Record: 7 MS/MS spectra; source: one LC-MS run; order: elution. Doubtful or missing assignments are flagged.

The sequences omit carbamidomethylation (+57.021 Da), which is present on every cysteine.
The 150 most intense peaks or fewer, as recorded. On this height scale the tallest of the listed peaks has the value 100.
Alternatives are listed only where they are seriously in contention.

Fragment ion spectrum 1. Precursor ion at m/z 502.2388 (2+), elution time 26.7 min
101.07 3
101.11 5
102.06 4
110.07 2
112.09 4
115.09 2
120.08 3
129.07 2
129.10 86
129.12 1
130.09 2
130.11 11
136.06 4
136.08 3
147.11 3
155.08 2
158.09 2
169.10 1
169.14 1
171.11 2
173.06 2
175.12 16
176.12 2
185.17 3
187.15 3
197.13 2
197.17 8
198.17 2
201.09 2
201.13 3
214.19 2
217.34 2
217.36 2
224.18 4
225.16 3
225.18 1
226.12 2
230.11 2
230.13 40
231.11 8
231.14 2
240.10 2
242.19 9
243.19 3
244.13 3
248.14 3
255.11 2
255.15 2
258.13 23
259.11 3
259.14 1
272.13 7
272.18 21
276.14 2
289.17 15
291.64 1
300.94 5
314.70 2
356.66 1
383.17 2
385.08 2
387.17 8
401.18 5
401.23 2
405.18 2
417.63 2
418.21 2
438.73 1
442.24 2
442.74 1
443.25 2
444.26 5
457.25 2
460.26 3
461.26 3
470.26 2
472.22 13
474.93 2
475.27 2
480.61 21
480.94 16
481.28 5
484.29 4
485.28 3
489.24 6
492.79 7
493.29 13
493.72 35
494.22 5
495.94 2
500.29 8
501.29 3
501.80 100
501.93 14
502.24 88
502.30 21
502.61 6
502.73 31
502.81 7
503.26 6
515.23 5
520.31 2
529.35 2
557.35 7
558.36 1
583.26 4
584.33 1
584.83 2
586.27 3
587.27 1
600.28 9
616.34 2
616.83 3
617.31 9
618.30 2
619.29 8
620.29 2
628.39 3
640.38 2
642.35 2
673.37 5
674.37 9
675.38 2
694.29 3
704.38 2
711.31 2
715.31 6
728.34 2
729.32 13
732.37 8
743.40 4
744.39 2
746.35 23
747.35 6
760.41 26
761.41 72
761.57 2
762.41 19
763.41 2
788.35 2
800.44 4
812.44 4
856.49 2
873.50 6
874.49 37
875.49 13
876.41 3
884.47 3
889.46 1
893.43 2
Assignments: no assignments
Candidate: no reliable match

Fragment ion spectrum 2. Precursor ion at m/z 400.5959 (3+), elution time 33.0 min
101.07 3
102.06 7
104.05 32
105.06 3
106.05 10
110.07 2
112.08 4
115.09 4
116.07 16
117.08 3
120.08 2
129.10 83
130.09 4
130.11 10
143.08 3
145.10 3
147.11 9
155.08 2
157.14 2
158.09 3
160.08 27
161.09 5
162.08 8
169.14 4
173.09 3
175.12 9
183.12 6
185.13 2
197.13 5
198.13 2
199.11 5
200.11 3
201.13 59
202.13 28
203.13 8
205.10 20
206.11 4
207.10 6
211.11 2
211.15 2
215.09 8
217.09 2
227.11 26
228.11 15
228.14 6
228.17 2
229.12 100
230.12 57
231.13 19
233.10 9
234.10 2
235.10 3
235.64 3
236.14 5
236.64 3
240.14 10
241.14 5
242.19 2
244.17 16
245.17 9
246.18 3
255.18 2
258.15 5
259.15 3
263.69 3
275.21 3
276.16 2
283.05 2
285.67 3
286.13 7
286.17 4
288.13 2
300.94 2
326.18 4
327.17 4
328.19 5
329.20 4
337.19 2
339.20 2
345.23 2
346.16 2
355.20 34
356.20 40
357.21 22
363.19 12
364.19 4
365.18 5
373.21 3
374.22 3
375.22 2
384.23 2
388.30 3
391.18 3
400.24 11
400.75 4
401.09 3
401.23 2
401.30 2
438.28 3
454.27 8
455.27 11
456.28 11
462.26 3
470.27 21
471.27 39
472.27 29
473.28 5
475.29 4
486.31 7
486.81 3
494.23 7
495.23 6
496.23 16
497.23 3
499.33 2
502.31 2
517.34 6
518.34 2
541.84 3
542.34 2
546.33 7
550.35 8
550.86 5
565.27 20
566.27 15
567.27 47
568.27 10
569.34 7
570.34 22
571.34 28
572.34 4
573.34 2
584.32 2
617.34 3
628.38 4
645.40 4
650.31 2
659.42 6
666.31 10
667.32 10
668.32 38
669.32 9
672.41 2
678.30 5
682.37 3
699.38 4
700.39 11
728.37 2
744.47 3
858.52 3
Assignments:
- y1-H2O+, 129.10
- y1-H2O+ isotope, 130.11
- y1+, 147.11
- y9++, 550.35
- b8-NH3++, 454.27
- imm(E), 102.06
- y8++, 486.31
- y4+, 517.34
- y9++ isotope, 550.86
- y1-NH3+, 130.09
- y5-NH3+, 628.38
- y5+, 645.40
- y2+, 275.21
- y9-NH3++, 541.84
- imm(Q), 101.07
- y7+, 858.52
- y3+, 388.30
- y8++ isotope, 486.81
- b4-NH3+, 438.28
- y6+, 744.47
- b2-NH3+, 211.15
- y4-H2O+, 499.33
- y9-NH3++ isotope, 542.34
- b2+, 228.17
- y4+ isotope, 518.34
Candidate: VKLNVQELKK at M+1 - very likely
Elemental formula: C54H99N15O15

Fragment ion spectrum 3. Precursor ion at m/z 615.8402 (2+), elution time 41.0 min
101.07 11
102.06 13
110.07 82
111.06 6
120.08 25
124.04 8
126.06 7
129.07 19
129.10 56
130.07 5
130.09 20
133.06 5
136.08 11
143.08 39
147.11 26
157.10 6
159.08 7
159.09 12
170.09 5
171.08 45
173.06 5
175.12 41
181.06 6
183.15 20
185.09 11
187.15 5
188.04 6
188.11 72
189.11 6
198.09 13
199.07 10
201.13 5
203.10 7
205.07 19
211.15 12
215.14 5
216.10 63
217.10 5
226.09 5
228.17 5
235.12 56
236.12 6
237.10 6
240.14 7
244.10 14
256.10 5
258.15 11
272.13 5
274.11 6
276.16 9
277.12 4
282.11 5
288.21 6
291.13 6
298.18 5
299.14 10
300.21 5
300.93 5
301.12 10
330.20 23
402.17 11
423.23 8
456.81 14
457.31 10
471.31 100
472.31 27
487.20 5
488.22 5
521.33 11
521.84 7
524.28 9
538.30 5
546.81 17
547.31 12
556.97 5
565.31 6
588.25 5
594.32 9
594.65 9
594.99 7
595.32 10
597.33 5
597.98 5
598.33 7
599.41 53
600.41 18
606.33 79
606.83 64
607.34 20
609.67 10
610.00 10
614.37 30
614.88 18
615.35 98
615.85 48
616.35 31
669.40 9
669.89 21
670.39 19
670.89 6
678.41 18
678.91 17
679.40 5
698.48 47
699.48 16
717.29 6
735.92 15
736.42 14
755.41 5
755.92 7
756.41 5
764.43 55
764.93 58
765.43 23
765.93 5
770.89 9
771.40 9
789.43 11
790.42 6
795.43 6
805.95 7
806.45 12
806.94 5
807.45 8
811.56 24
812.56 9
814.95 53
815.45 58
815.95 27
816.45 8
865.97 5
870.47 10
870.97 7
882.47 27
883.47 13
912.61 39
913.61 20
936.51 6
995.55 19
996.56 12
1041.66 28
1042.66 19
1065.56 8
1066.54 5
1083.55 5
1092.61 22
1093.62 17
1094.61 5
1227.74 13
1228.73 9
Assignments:
- imm(H), 110.07
- precursor-H2O++, 606.33
- precursor-H2O++ isotope, 606.83
- y1-H2O+, 129.10
- b2+, 235.12
- y8+, 882.47
- y1+, 147.11
- imm(F), 120.08
- b3-H2O+, 330.20
- y10+, 1092.61
- y1-NH3+, 130.09
- precursor-H2O++ 2nd isotope, 607.34
- y9+, 995.55
- y10++, 546.81
- y10+ isotope, 1093.62
- y8+ isotope, 883.47
- imm(E), 102.06
- y9+ isotope, 996.56
- y10++ isotope, 547.31
- y2-H2O+, 258.15
- b8-H2O+, 789.43
- y5+, 595.32
- y2+, 276.16
- y4+, 524.28
- y3+, 423.23
- b2+ isotope, 236.12
- b9-H2O+, 936.51
- y7+, 795.43
- internal PLS, 298.18
Candidate: HPLSSIATFEK at M+1 - near certain
Elemental formula: C56H88N14O17

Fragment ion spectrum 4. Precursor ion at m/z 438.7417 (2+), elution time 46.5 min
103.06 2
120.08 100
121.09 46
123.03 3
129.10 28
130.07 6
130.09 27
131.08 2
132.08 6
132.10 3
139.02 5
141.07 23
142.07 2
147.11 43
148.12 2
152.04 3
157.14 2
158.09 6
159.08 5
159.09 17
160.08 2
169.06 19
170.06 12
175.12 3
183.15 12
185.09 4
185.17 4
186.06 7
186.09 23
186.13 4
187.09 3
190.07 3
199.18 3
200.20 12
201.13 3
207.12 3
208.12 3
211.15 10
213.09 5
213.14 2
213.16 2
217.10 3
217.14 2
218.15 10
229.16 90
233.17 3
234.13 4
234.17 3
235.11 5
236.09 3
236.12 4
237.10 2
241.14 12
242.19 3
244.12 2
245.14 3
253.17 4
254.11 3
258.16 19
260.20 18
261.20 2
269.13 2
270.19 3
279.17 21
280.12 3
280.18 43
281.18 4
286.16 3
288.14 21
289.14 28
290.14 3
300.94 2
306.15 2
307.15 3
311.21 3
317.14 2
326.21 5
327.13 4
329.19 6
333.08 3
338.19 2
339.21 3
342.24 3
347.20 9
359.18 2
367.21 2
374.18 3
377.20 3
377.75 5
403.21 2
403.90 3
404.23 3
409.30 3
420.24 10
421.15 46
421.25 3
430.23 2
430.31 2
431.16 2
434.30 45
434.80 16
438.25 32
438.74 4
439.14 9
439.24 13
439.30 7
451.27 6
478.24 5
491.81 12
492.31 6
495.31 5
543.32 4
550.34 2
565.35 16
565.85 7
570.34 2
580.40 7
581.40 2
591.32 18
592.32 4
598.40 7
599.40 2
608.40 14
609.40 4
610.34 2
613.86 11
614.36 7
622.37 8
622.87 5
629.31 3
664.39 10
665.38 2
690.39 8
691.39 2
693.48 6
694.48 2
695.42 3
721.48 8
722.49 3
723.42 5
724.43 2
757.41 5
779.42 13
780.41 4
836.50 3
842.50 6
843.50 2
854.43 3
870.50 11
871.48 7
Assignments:
- y1+, 147.11
- y1-H2O+, 129.10
- y1-NH3+, 130.09
- a2+, 258.16
- y5+, 591.32
- imm(W), 159.09
- y2+, 218.15
- y3+, 347.20
- y6+, 690.39
- y3-H2O+, 329.19
- y4+, 478.24
- y5+ isotope, 592.32
- b2+, 286.16
- y2-NH3+, 201.13
- y6+ isotope, 691.39
- y1+ isotope, 148.12
- precursor-NH3++, 430.23
Candidate: WVLMQ[Deamidated]AK - very likely
Elemental formula: C41H65N9O10S

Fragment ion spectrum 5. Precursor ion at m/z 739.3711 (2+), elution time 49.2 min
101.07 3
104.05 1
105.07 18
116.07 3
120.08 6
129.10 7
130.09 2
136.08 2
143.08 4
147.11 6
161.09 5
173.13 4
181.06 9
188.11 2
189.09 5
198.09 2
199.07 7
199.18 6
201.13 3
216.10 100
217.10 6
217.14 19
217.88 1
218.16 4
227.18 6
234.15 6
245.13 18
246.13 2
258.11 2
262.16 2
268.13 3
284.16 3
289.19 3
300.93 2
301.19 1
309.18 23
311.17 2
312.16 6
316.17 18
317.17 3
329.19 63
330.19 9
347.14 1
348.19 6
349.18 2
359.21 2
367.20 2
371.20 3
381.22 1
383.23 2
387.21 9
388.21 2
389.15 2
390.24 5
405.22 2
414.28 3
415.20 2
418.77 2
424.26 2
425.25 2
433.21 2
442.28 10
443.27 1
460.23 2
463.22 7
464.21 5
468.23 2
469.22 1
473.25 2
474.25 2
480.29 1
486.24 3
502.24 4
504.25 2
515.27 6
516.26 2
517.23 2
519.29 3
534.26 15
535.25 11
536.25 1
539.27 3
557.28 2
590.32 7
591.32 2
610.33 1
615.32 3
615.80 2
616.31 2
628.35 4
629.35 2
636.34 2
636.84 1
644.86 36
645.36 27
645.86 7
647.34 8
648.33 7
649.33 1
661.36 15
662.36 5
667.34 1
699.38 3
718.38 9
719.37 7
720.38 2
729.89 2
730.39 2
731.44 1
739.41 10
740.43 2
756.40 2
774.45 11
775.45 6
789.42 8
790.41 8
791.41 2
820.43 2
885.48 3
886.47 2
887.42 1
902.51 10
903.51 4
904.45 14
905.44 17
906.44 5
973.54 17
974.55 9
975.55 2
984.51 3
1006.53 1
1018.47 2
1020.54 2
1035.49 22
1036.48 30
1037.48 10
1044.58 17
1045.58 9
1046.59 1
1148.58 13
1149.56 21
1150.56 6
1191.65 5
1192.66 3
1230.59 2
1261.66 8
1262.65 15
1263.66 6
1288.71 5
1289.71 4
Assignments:
- b2+, 216.10
- b3+, 329.19
- y10+, 1036.48
- y11+, 1149.56
- y9+, 905.44
- y12+, 1262.65
- y5+, 535.25
- y10+ isotope, 1037.48
- b4+, 442.28
- b3+ isotope, 330.19
- y8+, 790.41
- y1-H2O+, 129.10
- b2-NH3+, 199.07
- y7+, 719.37
- y6+, 648.33
- y1+, 147.11
- b2+ isotope, 217.10
- y12+ isotope, 1263.66
- y11+ isotope, 1150.56
- y2+, 234.15
- b3-NH3+, 312.16
- y9+ isotope, 906.44
- y4+, 464.21
- a4+, 414.28
- imm(Q), 101.07
- a2+, 188.11
- y3+, 349.18
- b3-H2O+, 311.17
- y1-NH3+, 130.09
- internal LLMD, 473.25
- b4-NH3+, 425.25
- internal DAA, 258.11
- y7+ isotope, 720.38
- y8+ isotope, 791.41
- b4-H2O+, 424.26
- b2-H2O+, 198.09
- y5-H2O+, 517.23
- y10-H2O+, 1018.47
- y6+ isotope, 649.33
- b4+ isotope, 443.27
- a3+, 301.19
- y9-H2O+, 887.42
- imm(M), 104.05
Candidate: SQLLMDAAIADN[Deamidated]SK - likely

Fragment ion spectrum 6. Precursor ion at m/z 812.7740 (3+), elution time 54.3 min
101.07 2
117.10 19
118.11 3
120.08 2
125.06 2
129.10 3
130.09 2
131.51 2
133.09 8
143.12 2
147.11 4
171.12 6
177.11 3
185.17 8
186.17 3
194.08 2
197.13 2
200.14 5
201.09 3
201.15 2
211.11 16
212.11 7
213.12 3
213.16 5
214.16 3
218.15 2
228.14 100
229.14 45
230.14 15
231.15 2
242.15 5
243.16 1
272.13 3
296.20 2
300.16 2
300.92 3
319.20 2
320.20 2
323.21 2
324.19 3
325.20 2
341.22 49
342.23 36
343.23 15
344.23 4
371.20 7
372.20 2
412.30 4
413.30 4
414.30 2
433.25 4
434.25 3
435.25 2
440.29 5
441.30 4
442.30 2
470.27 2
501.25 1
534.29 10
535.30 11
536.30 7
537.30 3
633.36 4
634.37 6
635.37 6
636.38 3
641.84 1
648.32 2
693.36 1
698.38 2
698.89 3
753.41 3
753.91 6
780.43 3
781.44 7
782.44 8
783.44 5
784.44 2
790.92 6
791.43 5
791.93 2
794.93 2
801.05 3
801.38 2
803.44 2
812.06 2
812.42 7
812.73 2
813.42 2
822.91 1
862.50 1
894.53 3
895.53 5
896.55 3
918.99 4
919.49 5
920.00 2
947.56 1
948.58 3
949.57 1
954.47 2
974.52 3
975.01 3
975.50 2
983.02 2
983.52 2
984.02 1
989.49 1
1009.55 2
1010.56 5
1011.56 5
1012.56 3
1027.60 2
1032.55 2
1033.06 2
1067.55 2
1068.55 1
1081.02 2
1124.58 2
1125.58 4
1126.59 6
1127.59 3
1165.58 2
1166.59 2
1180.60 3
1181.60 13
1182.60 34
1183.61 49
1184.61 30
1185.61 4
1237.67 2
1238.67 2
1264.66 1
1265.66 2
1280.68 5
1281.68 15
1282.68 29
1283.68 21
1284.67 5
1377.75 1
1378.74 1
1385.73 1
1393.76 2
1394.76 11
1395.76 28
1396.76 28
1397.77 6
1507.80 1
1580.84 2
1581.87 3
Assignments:
- b13-NH3+ 3rd isotope, 1183.61
- b13-NH3+ 2nd isotope, 1182.60
- b13-NH3+ isotope, 1181.60
- b4+, 371.20
- y14++, 790.92
- b2+, 171.12
- b3+, 242.15
- y18++ isotope, 919.49
- y14++ isotope, 791.43
- y1+, 147.11
- y18++, 918.99
- b13-NH3+, 1180.60
- y1-H2O+, 129.10
- y18++ 2nd isotope, 920.00
- imm(Q), 101.07
- y14++ 2nd isotope, 791.93
- y20++ isotope, 1033.06
- y9+, 1067.55
- y19++ isotope, 983.52
- b5+, 470.27
- y11+, 1237.67
- y8+, 954.47
- y14+, 1580.84
- a2+, 143.12
- imm(F), 120.08
- y11+ isotope, 1238.67
- y20++, 1032.55
- y19++, 983.02
- b4+ isotope, 372.20
- y1-NH3+, 130.09
- b3+ isotope, 243.16
- y19++ 2nd isotope, 984.02
- y9+ isotope, 1068.55
Candidate: VAAEVQGGAAPVFGIINGYDKETK at M+2 - very likely
Elemental formula: C109H172N28O35

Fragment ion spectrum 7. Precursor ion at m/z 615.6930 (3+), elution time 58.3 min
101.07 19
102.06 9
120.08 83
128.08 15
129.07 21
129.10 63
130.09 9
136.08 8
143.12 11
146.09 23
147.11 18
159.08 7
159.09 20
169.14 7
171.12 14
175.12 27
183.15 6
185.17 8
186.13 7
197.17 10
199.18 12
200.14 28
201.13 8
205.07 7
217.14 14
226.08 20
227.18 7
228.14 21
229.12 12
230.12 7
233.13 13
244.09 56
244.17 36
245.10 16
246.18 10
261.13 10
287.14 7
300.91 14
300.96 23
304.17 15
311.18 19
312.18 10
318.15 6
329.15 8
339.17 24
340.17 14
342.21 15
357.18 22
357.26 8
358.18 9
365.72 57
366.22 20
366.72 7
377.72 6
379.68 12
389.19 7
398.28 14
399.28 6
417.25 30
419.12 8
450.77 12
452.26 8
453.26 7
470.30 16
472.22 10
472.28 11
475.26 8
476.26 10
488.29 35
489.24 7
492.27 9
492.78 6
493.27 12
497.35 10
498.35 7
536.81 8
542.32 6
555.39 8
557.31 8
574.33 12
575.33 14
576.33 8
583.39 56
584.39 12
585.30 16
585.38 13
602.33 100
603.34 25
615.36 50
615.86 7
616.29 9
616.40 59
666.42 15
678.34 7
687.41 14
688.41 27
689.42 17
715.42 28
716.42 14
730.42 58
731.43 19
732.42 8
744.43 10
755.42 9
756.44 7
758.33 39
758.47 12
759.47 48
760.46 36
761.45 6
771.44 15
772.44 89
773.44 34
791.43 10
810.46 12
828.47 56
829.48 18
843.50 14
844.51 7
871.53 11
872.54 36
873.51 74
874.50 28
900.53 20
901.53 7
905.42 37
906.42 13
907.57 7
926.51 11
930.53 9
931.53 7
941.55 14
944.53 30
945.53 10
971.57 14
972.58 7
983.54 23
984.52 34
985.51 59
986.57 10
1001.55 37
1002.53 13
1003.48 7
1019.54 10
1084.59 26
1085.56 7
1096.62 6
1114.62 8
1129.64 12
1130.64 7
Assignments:
- y5+, 602.33
- y7+, 772.44
- b6+, 730.42
- b6++, 365.72
- b5+, 583.39
- precursor+++, 615.36
- y10+, 1001.55
- a8+, 872.54
- y4+, 488.29
- y7+ isotope, 773.44
- y10-NH3+, 984.52
- y9+, 944.53
- y3+, 417.25
- y6+, 715.42
- y1+, 175.12
- y5+ isotope, 603.34
- y10-H2O+, 983.54
- b8+, 900.53
- b6++ isotope, 366.22
- b6+ isotope, 731.43
- y5-NH3+, 585.30
- b4+, 470.30
- internal IDL, 342.21
- b6-CH4SO+, 666.42
- y2+, 304.17
- b7+, 843.50
- b9+, 971.57
- y6+ isotope, 716.42
- b8++, 450.77
- b11+, 1129.64
- b5+ isotope, 584.39
- y9-H2O+, 926.51
- y14++, 744.43
- y9+ isotope, 945.53
- y7-NH3+, 755.42
- y10-H2O++, 492.27
- imm(E), 102.06
- y11+, 1114.62
- a5+, 555.39
- b10++, 536.81
- internal GAT, 230.12
- b6++ 2nd isotope, 366.72
- b9-CH4SO+, 907.57
- internal M[Oxidation]IGA, 389.19
- b8+ isotope, 901.53
- b11+ isotope, 1130.64
- y2-NH3+, 287.14
- b7+ isotope, 844.51
- internal M[Oxidation]IG, 318.15
- y7-H2O++, 377.72
- y11-H2O+, 1096.62
- y10-H2O++ isotope, 492.78
Candidate: KIDLIM[Oxidation]IGATGLNALER at M+1 - near certain
Elemental formula: C80H142N22O25S

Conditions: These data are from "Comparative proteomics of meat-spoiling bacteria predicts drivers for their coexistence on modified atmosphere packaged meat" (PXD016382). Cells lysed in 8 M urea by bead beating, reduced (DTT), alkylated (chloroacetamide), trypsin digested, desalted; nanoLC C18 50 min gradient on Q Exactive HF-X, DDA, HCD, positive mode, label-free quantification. Sample conditions: material: bacterial cells; medium: meat simulation medium; time: exponential growth phase. The protease used was trypsin. Acquisition details: instrument Q Exactive HF-X, fragmentation HCD.